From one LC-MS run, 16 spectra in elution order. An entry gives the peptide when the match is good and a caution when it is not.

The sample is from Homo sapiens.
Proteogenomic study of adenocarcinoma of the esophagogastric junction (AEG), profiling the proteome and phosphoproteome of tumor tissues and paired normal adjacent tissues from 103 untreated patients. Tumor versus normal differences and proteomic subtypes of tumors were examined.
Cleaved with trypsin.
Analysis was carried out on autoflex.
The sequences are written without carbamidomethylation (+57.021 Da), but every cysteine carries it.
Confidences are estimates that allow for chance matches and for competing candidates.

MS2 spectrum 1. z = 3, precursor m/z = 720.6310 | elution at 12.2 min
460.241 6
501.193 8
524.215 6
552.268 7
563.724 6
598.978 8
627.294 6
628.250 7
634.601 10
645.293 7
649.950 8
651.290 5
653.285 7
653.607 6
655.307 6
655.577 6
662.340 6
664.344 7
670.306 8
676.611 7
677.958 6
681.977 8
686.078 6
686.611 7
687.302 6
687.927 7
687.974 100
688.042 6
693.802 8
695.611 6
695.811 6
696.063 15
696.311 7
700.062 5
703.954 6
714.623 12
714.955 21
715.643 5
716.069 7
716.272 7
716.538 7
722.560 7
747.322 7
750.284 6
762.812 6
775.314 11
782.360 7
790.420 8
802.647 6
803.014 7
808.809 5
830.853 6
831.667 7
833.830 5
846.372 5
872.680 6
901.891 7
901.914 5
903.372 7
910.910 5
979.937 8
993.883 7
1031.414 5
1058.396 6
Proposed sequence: NEQEHHAGGDS(+79.97)QKDIMQR
Probability: 90%
Matched intensity: 35%
Protein match: N-acetylgalactosaminyltransferase 7 (GALNT7, Q86SF2)
Taxon: Homo sapiens
Stretches of unproven order: N1-E4, A7-G8, G9-Q12, D14-R18
Matched peaks: 687.974: parent-H3PO4^3, 714.955: parent-NH3^3, 714.623: parent-H2O^3, 775.314: b6, 790.420: y6, 501.193: b4, 645.293: y5-NH3, 903.372: b8, 747.322: a6, 662.340: y5, 1058.396: b10-NH3

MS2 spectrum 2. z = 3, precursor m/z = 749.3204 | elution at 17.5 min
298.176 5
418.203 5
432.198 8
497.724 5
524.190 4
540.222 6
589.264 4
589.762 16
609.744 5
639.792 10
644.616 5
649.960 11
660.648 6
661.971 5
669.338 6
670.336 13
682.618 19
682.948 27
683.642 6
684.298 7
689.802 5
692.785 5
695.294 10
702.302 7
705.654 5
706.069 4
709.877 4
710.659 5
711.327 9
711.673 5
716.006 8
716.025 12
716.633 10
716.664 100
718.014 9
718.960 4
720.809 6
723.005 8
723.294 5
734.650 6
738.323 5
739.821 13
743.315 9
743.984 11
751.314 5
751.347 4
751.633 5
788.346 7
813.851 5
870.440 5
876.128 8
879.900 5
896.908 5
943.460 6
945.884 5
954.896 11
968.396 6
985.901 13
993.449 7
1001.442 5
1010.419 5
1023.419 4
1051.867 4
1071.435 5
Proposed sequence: VTHETSAHEGQTEAPS(+79.97)IDEK
Probability: 90%
Matched intensity: 47%
Protein match: Ubiquitin carboxyl-terminal hydrolase isozyme L3 (UCHL3, P15374)
Taxon: Homo sapiens
Stretches of unproven order: V1-T2, E4-H8, E9-Q11, E13-A14, S16-D18, E19-K20
Matched peaks: 716.664: parent-H3PO4^3, 682.948: y18^3+i, 682.618: y18^3, 670.336: y6-H3PO4, 739.821: b14^2, 985.901: b18^2, 954.896: y17^2, 639.792: b12^2, 695.294: b13-H2O^2, 743.315: parent-H2O^3, 432.198: b8^2, 788.346: b15^2, 968.396: y8, 945.884: y17-H2O^2, 1001.442: b19-H3PO4^2, 589.264: b11^2, 1023.419: y18^2

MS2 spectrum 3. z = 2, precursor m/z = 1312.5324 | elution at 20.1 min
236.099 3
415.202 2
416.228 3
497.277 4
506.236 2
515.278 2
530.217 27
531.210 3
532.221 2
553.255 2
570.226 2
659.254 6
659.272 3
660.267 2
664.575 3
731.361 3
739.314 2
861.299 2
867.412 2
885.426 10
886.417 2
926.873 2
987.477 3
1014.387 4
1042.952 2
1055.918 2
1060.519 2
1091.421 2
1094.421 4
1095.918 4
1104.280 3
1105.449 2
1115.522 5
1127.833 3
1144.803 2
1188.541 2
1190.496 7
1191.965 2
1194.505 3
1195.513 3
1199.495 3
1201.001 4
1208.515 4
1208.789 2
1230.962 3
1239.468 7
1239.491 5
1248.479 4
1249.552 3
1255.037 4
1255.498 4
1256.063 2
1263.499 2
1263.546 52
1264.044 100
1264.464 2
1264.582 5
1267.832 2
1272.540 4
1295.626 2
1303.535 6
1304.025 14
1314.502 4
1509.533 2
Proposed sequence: REEDEPEERS(+79.97)GDETPGSEVPGDK
Probability: 85%
Not ruled out: something else [15%]
Matched intensity: 68%
Protein match: Heterogeneous nuclear ribonucleoprotein U-like protein 2 (HNRNPUL2, Q1KMD3)
Taxon: Homo sapiens
Stretches of unproven order: R1-E3, P6-E8, R9-D12, E13-T14, P15-G16, S17-E18, V19-D22
Matched peaks: 1264.044: parent-H3PO4^2+i, 1263.546: parent-H3PO4^2, 530.217: b4, 1304.025: parent-NH3^2, 885.426: y9, 1190.496: b22-H3PO4^2, 1303.535: parent-H2O^2, 659.254: b5, 1115.522: y11, 1239.491: b22^2, 1014.387: b8, 1095.918: b19-H2O^2, 497.277: y5-H2O, 1230.962: b22-NH3^2, 731.361: y7, 1509.533: b12, 1055.918: b19-H3PO4^2, 1105.449: y20^2, 515.278: y5, 867.412: y9-H2O, 415.202: b3, 861.299: b14-H2O^2

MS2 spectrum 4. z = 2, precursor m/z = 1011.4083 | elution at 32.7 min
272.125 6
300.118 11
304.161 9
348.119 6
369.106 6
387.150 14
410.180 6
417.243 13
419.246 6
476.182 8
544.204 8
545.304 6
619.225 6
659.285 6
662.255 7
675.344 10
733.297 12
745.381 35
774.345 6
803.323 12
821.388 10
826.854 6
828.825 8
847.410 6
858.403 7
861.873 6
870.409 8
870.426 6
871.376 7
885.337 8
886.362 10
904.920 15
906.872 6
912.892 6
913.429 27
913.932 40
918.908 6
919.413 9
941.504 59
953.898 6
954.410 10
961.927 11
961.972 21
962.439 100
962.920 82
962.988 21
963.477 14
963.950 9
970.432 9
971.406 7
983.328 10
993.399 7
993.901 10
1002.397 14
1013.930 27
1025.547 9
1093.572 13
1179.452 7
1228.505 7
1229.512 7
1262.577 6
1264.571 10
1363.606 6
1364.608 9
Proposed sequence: SPSDSSTAS(+79.97)T(+79.97)PVAEQIER
Probability: 95%
Matched intensity: 28%
Protein match: Drebrin (DBN1, Q16643)
Taxon: Homo sapiens
Stretches of unproven order: S1-S3, S5-T7, S9-T10, P11-V12, A13-E14, E17-R18
Matched peaks: 941.504: y8, 745.381: y6, 1002.397: parent-H2O^2, 387.150: b4, 417.243: y3, 733.297: b8, 300.118: PSD internal, 983.328: b10-H3PO4, 304.161: y2, 919.413: y17-H3PO4^2+i, 1364.608: y12-H3PO4+i, 1179.452: b12-H3PO4, 662.255: b7, 545.304: y4, 826.854: y15-H3PO4^2, 918.908: y17-H3PO4^2, 272.125: b3, 1363.606: y12-H3PO4, 1262.577: y11-H3PO4

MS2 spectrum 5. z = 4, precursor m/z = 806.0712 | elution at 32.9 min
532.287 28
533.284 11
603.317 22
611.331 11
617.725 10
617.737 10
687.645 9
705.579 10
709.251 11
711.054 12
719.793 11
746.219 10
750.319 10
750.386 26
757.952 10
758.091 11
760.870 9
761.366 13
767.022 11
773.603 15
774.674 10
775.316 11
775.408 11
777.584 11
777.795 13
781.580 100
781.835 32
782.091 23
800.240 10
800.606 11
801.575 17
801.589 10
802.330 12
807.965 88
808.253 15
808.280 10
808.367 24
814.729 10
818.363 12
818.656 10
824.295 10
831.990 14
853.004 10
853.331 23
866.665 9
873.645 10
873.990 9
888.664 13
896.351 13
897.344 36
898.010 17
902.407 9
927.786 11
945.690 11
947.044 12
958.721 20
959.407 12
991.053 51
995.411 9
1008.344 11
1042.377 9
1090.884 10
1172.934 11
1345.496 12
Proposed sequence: LHHYDERS(+79.97)DGES(+79.97)DSPEKEAEFAPYPR
Probability: 20%
Not ruled out: LHHY(+79.97)DERSDGES(+79.97)DSPEKEAEFAPYPR [10%]; LHHY(+79.97)DERS(+79.97)DGESDSPEKEAEFAPYPR [10%]; LHHYDERSDGES(+79.97)DS(+79.97)PEKEAEFAPYPR [10%]; something else [50%]
The fragments leave the site open.
Matched peaks, assuming the first: 781.580: parent-H3PO4^4, 991.053: y24^3, 897.344: b22^3, 781.835: parent-H3PO4^4+i, 532.287: y4, 750.386: y6, 782.091: parent-H3PO4^4+2i, 603.317: y5, 801.575: parent-H2O^4, 761.366: y13^2+i, 1345.496: b22^2, 873.645: b21^3, 757.952: b18^3, 760.870: y13^2

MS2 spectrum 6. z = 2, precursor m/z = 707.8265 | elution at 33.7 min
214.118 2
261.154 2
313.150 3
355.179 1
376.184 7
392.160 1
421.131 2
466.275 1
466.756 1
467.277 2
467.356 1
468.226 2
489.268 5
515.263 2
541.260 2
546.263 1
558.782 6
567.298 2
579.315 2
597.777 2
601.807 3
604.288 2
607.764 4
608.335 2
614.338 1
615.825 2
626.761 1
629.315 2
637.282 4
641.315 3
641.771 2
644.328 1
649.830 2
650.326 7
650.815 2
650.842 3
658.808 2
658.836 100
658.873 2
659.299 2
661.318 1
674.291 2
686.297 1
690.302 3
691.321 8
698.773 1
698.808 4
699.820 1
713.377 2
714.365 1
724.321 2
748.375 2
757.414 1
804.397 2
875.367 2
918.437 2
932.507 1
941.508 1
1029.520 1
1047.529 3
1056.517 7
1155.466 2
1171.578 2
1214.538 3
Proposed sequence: SLS(+79.97)DKLSDLDNK
Probability: 98%
Matched intensity: 65%
Protein match: Dystonin (DST, Q03001)
Taxon: Homo sapiens
Stretches of unproven order: S1-L2, N11-K12
Matched peaks: 658.836: parent-H3PO4^2, 691.321: y6, 1056.517: b10-H3PO4, 376.184: y3, 558.782: y10-H3PO4^2, 489.268: y4, 607.764: y10^2, 698.808: parent-H2O^2, 1214.538: y10, 1047.529: y9, 515.263: y9-H2O^2, 261.154: y2, 804.397: y7, 674.291: y6-NH3, 604.288: y5, 724.321: b6, 713.377: b7-H3PO4, 466.756: y8^2, 932.507: y8, 1029.520: y9-H2O, 941.508: b9-H3PO4

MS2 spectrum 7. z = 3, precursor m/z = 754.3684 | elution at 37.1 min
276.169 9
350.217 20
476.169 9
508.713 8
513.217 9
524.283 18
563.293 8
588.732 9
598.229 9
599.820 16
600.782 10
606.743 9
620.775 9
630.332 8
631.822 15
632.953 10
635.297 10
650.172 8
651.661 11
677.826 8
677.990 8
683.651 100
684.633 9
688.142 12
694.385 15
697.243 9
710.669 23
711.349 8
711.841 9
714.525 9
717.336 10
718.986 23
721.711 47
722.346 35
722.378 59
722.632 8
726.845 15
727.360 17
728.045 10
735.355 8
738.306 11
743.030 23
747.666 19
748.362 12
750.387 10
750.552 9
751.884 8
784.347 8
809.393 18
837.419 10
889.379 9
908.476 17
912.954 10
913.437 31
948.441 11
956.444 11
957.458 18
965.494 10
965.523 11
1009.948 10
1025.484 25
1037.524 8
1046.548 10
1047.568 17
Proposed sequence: LVHSGPGKGS(+79.97)PQAGVDLSFATR
Probability: 55%
Not ruled out: LVHS(+79.97)GPGKGSPQAGVDLSFATR [35%]
The fragments leave the site open.
Protein match: Beta-1-syntrophin (SNTB1, Q13884)
Taxon: Homo sapiens
Matched peaks, assuming the first: 683.651: y20^3, 721.711: parent-H3PO4^3, 350.217: b3, 908.476: y8, 599.820: b13-H3PO4^2, 726.845: b15^2, 694.385: y6, 748.362: parent-H2O^3, 956.444: y19^2, 965.494: y9, 276.169: y2, 630.332: b7-H2O, 784.347: b16^2, 563.293: y5-H2O

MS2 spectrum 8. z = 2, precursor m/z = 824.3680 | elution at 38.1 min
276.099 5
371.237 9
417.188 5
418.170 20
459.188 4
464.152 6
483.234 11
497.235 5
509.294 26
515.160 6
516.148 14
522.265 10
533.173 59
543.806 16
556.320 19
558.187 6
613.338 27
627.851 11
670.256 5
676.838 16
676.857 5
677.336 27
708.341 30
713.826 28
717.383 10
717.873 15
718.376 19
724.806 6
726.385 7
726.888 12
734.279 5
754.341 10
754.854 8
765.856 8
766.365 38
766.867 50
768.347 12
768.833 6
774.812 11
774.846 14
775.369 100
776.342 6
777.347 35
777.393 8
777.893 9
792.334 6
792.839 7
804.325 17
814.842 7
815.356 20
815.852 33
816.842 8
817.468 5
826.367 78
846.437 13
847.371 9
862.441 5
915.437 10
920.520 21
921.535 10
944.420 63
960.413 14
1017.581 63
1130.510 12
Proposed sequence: QS(+79.97)PAS(+79.97)PPPLGGGAPVR
Probability: 90%
Matched intensity: 39%
Protein match: Protein scribble homolog (SCRIB, Q14160)
Taxon: Homo sapiens
Stretches of unproven order: Q1-S2, P3-A4, P7-L9, G11-A13, P14-R16
Matched peaks: 775.369: parent-H3PO4^2, 1017.581: y11, 533.173: b5-H3PO4, 815.852: parent-NH3^2, 613.338: y7, 677.336: y14^2+i, 509.294: y11^2, 920.520: y10, 815.356: parent-H2O^2, 556.320: y6, 676.838: y14^2, 543.806: y12-H3PO4^2, 627.851: y14-H3PO4^2, 371.237: y3, 464.152: b4

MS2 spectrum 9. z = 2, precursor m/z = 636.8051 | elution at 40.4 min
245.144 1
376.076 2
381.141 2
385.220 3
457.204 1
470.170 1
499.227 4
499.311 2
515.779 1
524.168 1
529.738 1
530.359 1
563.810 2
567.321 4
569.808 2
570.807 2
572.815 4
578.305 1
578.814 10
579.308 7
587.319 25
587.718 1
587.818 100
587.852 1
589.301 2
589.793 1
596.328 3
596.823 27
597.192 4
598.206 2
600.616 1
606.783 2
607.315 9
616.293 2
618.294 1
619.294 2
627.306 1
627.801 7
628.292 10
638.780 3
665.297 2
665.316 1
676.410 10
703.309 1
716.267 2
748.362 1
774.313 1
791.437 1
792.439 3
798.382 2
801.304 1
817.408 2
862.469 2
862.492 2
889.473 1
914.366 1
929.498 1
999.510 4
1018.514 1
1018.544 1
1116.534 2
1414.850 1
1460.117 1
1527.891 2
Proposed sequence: RS(+79.97)SADFGLLAR
Probability: 55%
Not ruled out: RSS(+79.97)ADFGLLAR [45%]
The fragments leave the site open.
Protein match: Exocyst complex component 3-like protein 2 (EXOC3L2, Q2M3D2)
Taxon: Homo sapiens
Matched peaks, assuming the first: 587.818: parent-H3PO4^2, 628.292: parent-NH3^2, 676.410: y6, 627.801: parent-H2O^2, 597.192: b5, 499.227: b5-H3PO4, 862.469: y8, 801.304: b7, 791.437: y7, 703.309: b7-H3PO4, 914.366: b8, 1018.544: y10-H3PO4

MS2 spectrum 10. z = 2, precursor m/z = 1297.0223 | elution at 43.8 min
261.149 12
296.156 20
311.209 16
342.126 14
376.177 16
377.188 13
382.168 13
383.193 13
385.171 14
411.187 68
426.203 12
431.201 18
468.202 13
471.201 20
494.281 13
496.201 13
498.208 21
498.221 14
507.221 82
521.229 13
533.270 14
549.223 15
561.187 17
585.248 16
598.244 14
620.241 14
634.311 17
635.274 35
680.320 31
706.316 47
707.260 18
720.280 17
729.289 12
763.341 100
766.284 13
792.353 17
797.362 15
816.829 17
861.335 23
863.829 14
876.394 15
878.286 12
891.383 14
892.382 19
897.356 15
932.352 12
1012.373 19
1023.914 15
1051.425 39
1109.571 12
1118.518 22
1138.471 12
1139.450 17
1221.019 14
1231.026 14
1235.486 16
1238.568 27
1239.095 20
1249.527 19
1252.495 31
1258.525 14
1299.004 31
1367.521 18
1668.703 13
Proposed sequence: EALDSS(+79.97)LESTLDNSCQGAQMDNK
Probability: 50%
Not ruled out: EALDS(+79.97)SLESTLDNSCQGAQMDNK [30%]; EALDSSLES(+79.97)TLDNSCQGAQMDNK [15%]; EALDSSLEST(+79.97)LDNSCQGAQMDNK [5%]
The fragments leave the site open.
Protein match: Nuclear receptor coactivator 7 (NCOA7, Q8NI08)
Taxon: Homo sapiens
Matched peaks, assuming the first: 763.341: y7, 507.221: y4, 411.187: b4-H2O, 706.316: y6, 1051.425: y9, 635.274: y5, 1252.495: y11, 296.156: b3-H2O, 1012.373: b9, 1367.521: y12, 376.177: y3, 585.248: b6-H3PO4, 1235.486: y11-NH3, 498.221: b5-H2O, 891.383: y8, 1668.703: y15, 1138.471: y10

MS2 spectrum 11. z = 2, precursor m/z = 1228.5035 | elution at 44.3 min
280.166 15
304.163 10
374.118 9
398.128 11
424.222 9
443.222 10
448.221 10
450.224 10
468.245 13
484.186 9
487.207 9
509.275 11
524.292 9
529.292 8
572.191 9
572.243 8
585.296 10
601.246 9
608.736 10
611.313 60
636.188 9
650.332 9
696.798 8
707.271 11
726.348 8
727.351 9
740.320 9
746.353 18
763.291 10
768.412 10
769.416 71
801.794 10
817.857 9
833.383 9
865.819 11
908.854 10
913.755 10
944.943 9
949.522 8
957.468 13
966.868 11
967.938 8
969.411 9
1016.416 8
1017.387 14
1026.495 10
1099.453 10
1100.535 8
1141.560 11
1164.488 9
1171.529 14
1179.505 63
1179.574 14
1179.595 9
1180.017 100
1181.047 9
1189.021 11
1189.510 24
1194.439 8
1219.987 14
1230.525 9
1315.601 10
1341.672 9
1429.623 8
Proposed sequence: S(+79.97)NMSVARSDDTLDEEDSFVMK
Probability: 70%
Not ruled out: SNMSVARS(+79.97)DDTLDEEDSFVMK [15%]; something else [15%]
The fragments leave the site open.
Protein match: Death-associated protein kinase 1 (DAPK1, P53355)
Taxon: Homo sapiens
Matched peaks, assuming the first: 1179.505: parent-H3PO4^2, 611.313: y5, 1219.987: parent-NH3^2, 966.868: b17^2, 865.819: b15^2, 1099.453: y9, 374.118: DEE internal, 524.292: y4, 572.243: b6-H3PO4, 726.348: y6

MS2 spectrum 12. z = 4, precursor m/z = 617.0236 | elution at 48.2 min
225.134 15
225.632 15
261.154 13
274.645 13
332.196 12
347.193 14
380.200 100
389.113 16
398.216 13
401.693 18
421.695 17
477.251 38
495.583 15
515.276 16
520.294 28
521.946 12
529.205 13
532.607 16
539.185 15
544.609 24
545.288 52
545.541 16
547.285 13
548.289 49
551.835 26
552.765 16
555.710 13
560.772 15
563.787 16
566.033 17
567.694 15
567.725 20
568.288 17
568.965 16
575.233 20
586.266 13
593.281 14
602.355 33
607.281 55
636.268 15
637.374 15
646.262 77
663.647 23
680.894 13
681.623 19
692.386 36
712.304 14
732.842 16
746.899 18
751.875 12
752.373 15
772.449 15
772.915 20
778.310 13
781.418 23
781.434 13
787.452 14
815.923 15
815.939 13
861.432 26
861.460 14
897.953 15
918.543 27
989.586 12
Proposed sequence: RGPS(+79.97)PACS(+79.97)DSSTLALIHSALHK
Probability: 40%
Not ruled out: RGPS(+79.97)PACSDS(+79.97)STLALIHSALHK [40%]; RGPS(+79.97)PACSDSS(+79.97)TLALIHSALHK [15%]
The fragments leave the site open.
Protein match: Rootletin (CROCC, Q5TZA2)
Taxon: Homo sapiens
Matched peaks, assuming the first: 380.200: b4-H3PO4, 646.262: b6, 607.281: y16^3, 548.289: b6-H3PO4, 477.251: b5-H3PO4, 692.386: y6, 602.355: y11^2, 918.543: y8, 861.432: y16-H3PO4^2, 551.835: y10^2, 781.418: y15-H3PO4^2, 575.233: b5, 746.899: y14^2, 539.185: b10-H3PO4^2, 637.374: y12-NH3^2, 787.452: y7-H2O, 680.894: y13-NH3^2, 274.645: b6-H3PO4^2, 989.586: y9

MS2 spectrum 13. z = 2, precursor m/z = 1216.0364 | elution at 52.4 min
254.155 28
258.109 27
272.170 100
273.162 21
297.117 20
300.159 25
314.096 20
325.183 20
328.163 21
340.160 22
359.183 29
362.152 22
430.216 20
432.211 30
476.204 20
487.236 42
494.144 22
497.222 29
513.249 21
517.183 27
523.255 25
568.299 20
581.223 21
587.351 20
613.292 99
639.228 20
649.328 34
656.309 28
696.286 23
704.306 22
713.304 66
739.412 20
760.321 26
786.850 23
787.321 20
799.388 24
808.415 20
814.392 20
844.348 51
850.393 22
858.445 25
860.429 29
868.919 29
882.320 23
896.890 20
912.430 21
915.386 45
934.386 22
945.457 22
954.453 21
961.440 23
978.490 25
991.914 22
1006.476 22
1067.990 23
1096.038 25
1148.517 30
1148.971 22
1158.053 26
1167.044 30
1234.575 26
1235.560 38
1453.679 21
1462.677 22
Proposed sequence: LSSSGTPM(+15.99)LAGVS(+79.97)EYELPEDPR
Probability: 30%
Not ruled out: LSSSGT(+79.97)PM(+15.99)LAGVSEYELPEDPR [20%]; LSSSGTPM(+15.99)LAGVSEY(+79.97)ELPEDPR [5%]; something else [45%]
The fragments leave the site open.
Matched peaks, assuming the first: 272.170: y2, 613.292: y5, 1167.044: parent-H3PO4^2, 432.211: b5, 991.914: y17-NH3^2

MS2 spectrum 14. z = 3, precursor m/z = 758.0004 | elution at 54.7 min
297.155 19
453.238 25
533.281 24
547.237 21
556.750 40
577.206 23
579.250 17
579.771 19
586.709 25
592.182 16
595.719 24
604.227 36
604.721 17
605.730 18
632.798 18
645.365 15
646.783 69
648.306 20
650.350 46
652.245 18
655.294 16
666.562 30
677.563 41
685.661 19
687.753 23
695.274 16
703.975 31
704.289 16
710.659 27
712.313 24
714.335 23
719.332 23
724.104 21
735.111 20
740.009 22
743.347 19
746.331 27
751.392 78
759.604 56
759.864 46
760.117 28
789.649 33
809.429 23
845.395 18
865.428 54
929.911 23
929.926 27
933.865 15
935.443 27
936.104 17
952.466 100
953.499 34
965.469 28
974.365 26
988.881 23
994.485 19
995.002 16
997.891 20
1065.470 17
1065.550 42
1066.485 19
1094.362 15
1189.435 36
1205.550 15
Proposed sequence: EDIS(+79.97)DHTLSELSNTQDFLK
Probability: 50%
Not ruled out: EDISDHT(+79.97)LSELSNTQDFLK [35%]; EDISDHTLS(+79.97)ELSNTQDFLK [5%]
The fragments leave the site open.
Protein match: Sodium channel protein type 7 subunit alpha (SCN7A, Q01118)
Taxon: Homo sapiens
Matched peaks, assuming the first: 952.466: y8, 751.392: y6, 865.428: y7, 650.350: y5, 1065.550: y9, 604.227: b10^2, 1189.435: b10-H2O, 965.469: y17-H3PO4^2, 935.443: y8-NH3, 533.281: y9^2, 712.313: b13-H3PO4^2, 997.891: b17-H2O^2, 632.798: y11-NH3^2, 695.274: b12-H2O^2, 704.289: b12^2, 655.294: b12-H3PO4^2

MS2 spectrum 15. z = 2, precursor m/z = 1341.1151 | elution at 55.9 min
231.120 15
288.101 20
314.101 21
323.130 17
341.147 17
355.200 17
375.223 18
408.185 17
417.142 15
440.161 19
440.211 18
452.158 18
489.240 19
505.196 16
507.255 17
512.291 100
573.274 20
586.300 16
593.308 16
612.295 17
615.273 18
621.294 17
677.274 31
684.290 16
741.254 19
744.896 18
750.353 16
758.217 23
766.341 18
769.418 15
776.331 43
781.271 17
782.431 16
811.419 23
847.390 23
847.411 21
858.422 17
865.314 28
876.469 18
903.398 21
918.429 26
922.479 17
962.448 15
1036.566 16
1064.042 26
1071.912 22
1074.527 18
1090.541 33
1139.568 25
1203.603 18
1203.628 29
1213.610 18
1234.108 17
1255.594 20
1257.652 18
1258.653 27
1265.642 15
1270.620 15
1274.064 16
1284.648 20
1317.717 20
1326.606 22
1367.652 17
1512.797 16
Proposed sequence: (+42.01)-MNTS(+79.97)PGTVGSDPVILATAGYDHTVR
Probability: 35%
Not ruled out: (+42.01)-MNTSPGTVGS(+79.97)DPVILATAGYDHTVR [30%]; (+42.01)-MNT(+79.97)SPGTVGSDPVILATAGYDHTVR [15%]; (+42.01)-MNTSPGT(+79.97)VGSDPVILATAGYDHTVR [10%]
The fragments leave the site open.
Protein match: Target of rapamycin complex subunit LST8 (MLST8, Q9BVC4)
Taxon: Homo sapiens
Matched peaks, assuming the first: 512.291: y4, 1090.541: y10, 918.429: y8, 847.411: y7, 288.101: b2, 1203.603: y11, 1512.797: y14

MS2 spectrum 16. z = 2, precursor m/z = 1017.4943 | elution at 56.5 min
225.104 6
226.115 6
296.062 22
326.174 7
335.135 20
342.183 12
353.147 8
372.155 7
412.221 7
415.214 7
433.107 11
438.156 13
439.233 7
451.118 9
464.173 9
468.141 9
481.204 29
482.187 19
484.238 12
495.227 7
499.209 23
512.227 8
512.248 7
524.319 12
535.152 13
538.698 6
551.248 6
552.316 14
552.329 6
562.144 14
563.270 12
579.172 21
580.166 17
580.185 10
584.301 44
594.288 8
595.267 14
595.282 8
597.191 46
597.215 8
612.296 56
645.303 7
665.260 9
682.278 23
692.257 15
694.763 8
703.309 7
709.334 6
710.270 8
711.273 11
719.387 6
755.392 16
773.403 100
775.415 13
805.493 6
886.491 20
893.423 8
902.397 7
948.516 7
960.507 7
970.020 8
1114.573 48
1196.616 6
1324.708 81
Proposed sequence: QS(+79.97)ATEIPLPMLPLADTEK
Probability: 85%
Not ruled out: something else [15%]
Matched intensity: 59%
Protein match: Septin-1 (SEPTIN1, Q8WYJ6)
Taxon: Homo sapiens
Stretches of unproven order: Q1-S2, A3-T4, P7-L8, P9-M10, P12-L13, A14-K18
Matched peaks: 773.403: y7, 1324.708: y12, 612.296: b6-H3PO4, 1114.573: y10, 597.191: b5, 682.278: a6, 499.209: b5-H3PO4, 296.062: b2, 579.172: b5-H2O, 886.491: y8, 580.166: b5-NH3, 755.392: y7-H2O, 692.257: b6-H2O, 552.316: PLPML internal, 775.415: y14-NH3^2, 563.270: y5, 342.183: LPM internal, 468.141: b4, 451.118: b4-NH3, 710.270: b6, 902.397: b8-H2O, 415.214: ATEI internal, 439.233: PLPM internal, 709.334: b7-H3PO4, 719.387: y13^2